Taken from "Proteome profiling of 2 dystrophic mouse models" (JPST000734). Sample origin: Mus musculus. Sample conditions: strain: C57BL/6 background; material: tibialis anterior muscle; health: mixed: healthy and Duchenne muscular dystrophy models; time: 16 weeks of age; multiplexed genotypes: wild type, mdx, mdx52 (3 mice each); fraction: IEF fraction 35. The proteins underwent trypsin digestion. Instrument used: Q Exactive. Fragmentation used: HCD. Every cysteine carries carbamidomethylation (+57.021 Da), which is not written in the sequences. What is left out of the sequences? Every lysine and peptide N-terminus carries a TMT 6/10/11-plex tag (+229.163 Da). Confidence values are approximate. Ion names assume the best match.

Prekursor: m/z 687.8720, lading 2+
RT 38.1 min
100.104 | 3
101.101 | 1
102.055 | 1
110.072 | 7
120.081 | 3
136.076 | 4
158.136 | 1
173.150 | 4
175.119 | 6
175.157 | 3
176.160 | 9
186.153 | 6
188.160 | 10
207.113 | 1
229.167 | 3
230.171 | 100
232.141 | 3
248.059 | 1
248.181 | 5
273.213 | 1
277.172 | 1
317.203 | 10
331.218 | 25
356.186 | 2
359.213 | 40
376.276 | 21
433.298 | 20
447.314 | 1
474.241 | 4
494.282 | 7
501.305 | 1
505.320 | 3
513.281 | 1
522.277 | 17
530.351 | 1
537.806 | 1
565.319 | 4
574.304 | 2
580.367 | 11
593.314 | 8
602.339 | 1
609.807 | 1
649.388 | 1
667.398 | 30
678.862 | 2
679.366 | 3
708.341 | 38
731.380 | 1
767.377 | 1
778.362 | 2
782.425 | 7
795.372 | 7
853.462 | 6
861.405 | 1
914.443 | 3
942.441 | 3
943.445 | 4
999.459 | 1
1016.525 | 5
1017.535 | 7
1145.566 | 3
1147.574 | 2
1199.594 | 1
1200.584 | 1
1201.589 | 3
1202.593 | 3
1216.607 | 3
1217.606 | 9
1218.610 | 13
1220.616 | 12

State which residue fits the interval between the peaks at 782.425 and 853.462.
Observed 71.037, residue mass 71.037, matched to alanine (A).

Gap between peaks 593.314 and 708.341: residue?
The step is 115.027; aspartate (D) has residue mass 115.027 and matches it.

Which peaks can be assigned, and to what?
376.276  y1
433.298  y2
580.367  y3
667.398  y4
782.425  y5
853.462  y6
1016.525  y7
359.213  b1
522.277  b2
593.314  b3
708.341  b4
795.372  b5
942.441  b6
999.459  b7
649.388  y4-H2O
331.218  a1
494.282  a2
565.319  a3
767.377  a5
914.443  a6
678.862  precursor-H2O²⁺
102.055  imm E
120.081  imm F
136.076  imm Y
230.171  whole tag
679.366  precursor-H2O²⁺ iso1

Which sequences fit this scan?
EYADSFGK
Certainty: near certain, 99%

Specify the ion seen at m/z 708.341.
Peak m/z 708.341 -> b4: the first 4 residues (EYAD), charge 1+.

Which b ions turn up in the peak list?
b1, b2, b3, b4, b5, b6 and b7.

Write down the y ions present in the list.
y1, y2, y3, y4, y5, y6 and y7.